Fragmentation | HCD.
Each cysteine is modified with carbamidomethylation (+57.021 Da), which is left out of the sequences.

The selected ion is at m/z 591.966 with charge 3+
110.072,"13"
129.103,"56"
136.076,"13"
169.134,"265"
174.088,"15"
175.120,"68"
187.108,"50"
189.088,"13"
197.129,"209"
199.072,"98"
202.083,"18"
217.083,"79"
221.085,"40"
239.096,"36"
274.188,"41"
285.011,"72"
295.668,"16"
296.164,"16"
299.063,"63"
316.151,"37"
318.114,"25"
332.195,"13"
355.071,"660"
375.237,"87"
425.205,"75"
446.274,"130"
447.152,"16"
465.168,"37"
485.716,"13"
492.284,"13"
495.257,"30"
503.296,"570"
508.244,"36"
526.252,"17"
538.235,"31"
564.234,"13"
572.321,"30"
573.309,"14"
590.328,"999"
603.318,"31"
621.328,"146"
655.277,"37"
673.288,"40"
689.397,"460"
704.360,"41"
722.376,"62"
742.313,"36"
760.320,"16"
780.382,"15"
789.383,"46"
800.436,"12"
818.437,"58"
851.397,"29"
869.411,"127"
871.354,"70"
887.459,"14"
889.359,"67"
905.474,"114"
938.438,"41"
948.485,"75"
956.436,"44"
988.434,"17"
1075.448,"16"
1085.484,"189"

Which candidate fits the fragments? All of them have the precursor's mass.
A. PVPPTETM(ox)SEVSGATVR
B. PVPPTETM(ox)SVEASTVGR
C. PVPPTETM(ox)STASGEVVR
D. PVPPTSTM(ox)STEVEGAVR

A: PVPPTETM(ox)SEVSGATVR. b and y ions matched to peaks: 18 for A, 12 for B, 11 for C and 5 for D.

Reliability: 99%
Identified fragments:
169.134 a2+
175.120 y1+
187.108 int. VS
189.088 int. SE-CO
197.129 b2+
199.072 int. SE-H2O
217.083 int. SE
274.188 y2+
295.668 y6++
296.164 int. PPT
316.151 int. SEV
375.237 y3+
425.205 int. PPTE
446.274 y4+
465.168 int. ETM(ox)S
492.284 b5+
503.296 y5+
526.252 int. PPTET
572.321 y6-H2O+
590.328 y6+
603.318 b6-H2O+
621.328 b6+
673.288 int. PPTETM(ox)
689.397 y7+
704.360 b7-H2O+
722.376 b7+
780.382 y15-H2O++
789.383 y15++
800.436 y8-H2O+
818.437 y8+
851.397 b8-H2O+
869.411 b8+
887.459 y9-H2O+
905.474 y9+
938.438 b9-H2O+
956.436 b9+
1085.484 b10+